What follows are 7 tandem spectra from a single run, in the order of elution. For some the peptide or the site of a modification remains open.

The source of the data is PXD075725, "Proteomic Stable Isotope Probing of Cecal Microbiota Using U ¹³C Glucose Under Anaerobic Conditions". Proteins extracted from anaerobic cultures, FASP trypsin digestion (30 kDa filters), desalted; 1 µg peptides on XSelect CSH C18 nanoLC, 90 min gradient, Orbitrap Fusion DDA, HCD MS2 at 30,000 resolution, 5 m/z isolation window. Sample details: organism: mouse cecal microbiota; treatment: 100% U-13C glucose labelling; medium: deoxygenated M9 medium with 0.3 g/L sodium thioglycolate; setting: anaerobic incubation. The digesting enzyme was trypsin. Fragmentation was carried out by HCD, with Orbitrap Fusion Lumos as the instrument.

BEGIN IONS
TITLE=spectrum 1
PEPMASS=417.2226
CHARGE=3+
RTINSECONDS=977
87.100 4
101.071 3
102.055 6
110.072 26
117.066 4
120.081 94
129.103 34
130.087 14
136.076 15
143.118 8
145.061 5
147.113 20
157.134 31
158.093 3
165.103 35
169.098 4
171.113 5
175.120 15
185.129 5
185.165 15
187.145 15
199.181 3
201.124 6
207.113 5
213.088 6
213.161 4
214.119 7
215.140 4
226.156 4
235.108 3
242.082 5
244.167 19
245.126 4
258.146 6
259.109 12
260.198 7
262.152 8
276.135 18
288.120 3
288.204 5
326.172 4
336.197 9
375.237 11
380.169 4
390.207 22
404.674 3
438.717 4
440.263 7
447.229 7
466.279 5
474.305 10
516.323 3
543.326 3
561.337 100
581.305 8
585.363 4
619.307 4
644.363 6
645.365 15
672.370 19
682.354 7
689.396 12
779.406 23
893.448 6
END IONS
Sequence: SGLVNPTDYKR
ID confidence: 0.99
Lower-ranked matches: none close
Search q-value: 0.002
Marked peaks:
- 175.120: y1
- 466.279: y3
- 581.305: y4
- 682.354: y5
- 779.406: y6
- 390.207: y6²⁺
- 893.448: y7
- 447.229: y7²⁺
- 145.061: b2
- 258.146: b3
- 158.093: y1-NH3
- 438.717: y7-NH3²⁺
- 117.066: a2
- 136.076: imm. Y

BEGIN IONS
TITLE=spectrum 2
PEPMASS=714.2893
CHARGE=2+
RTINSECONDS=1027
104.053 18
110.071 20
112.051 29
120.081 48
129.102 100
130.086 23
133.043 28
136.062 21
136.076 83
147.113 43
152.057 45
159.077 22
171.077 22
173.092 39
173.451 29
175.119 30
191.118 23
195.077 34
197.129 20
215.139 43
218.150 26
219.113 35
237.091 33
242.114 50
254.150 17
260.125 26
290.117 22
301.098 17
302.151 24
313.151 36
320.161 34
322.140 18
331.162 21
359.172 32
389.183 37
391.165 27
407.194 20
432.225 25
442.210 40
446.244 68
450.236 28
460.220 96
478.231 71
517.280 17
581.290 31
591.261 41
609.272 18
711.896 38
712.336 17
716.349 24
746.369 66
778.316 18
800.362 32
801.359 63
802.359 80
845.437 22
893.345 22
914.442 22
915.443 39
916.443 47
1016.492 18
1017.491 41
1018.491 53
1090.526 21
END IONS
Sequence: no reliable match

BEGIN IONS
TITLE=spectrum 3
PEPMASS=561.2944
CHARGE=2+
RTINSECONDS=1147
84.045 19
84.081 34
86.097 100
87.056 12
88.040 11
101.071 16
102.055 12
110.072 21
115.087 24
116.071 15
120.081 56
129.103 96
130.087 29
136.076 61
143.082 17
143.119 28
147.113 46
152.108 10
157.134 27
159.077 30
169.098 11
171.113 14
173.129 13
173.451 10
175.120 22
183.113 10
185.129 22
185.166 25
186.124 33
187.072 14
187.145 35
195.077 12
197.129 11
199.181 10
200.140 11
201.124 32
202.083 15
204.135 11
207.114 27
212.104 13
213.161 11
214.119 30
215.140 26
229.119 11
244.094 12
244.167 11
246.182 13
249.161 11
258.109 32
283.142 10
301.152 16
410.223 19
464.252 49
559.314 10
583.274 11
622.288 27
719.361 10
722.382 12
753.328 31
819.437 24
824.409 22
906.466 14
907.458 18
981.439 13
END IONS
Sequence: LTNSEIPYGK
ID confidence: 0.70
Lower-ranked matches: none close
Marked peaks:
- 147.113: y1
- 204.135: y2
- 464.252: y4
- 907.458: y8
- 215.140: b2
- 129.103: y1-H2O
- 130.087: y1-NH3
- 186.124: y2-H2O
- 197.129: b2-H2O
- 187.145: a2
- 84.045: imm. E-H2O
- 84.081: imm. K-NH3
- 86.097: imm. L/I
- 87.056: imm. N
- 102.055: imm. E
- 136.076: imm. Y
Likely also present: VNSPGGAVFGSK/2 at m/z 560.29, with b2 214.119, b3 301.152, y8 722.382, y9 819.437, y10 906.466

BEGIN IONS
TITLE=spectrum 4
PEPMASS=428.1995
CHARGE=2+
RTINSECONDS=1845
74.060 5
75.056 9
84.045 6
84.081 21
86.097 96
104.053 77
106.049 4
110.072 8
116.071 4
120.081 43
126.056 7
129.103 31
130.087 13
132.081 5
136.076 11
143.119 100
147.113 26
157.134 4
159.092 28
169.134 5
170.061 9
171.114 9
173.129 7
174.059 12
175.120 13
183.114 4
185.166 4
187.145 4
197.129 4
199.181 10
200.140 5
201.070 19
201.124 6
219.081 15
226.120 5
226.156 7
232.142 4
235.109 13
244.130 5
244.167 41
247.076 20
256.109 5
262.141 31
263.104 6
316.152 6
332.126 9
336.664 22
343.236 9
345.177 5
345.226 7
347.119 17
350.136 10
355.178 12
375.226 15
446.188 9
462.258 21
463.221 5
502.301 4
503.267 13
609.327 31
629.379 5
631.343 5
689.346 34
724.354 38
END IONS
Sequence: MDFSLDK
ID confidence: 0.98
Lower-ranked matches: none close
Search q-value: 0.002
Marked peaks:
- 147.113: y1
- 262.141: y2
- 375.226: y3
- 462.258: y4
- 609.327: y5
- 724.354: y6
- 247.076: b2
- 129.103: y1-H2O
- 130.087: y1-NH3
- 244.130: y2-H2O
- 219.081: a2
- 173.129: SL-CO internal
- 183.114: SL-H2O internal
- 201.124: SL internal
- 235.109: FS internal
- 263.104: DF internal
- 316.152: SLD internal
- 332.126: DFS-H2O internal
- 350.136: DFS internal
- 463.221: DFSL internal
- 84.081: imm. K-NH3
- 86.097: imm. L/I
- 104.053: imm. M
- 120.081: imm. F

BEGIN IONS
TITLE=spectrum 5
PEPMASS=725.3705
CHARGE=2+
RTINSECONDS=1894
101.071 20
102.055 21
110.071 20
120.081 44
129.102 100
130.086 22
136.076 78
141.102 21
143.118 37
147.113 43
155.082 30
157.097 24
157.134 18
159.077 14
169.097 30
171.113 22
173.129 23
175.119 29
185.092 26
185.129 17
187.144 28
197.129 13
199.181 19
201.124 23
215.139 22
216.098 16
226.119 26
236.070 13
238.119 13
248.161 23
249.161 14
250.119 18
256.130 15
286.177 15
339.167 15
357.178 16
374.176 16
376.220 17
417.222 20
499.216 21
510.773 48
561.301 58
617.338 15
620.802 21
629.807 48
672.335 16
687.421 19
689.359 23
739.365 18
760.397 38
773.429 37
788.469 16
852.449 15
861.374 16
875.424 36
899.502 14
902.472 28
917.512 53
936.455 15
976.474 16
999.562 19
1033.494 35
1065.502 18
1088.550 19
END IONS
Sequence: unassigned

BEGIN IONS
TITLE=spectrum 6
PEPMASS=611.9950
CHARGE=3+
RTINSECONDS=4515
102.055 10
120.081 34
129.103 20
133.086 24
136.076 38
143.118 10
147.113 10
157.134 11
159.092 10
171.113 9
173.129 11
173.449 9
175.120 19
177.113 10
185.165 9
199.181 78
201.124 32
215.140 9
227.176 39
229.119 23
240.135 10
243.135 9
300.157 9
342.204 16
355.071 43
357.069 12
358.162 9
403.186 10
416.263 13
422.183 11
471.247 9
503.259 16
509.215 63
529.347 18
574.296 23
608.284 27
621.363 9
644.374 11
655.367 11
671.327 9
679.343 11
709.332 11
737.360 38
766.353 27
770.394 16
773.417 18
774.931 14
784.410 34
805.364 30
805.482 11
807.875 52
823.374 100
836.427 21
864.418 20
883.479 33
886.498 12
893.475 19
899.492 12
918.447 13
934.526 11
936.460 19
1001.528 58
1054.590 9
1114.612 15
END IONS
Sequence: LASNSLIEAVVYADAAAR
ID confidence: 0.90
Lower-ranked matches: none close
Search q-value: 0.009
Marked peaks:
- 175.120: y1
- 503.259: y5
- 574.296: y6
- 737.360: y7
- 836.427: y8
- 899.492: b9
- 157.134: a2
- 102.055: imm. E
- 136.076: imm. Y

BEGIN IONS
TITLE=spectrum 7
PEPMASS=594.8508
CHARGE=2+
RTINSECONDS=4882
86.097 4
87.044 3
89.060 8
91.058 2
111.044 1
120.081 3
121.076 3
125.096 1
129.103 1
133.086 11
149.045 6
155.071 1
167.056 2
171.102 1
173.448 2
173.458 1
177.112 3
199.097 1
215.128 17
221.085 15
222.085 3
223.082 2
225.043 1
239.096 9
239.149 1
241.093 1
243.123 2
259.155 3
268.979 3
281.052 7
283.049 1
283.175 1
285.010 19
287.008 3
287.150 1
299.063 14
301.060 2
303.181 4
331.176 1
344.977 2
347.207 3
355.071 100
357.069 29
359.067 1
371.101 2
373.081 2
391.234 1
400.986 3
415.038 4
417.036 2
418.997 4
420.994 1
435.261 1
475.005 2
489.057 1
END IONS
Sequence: unassigned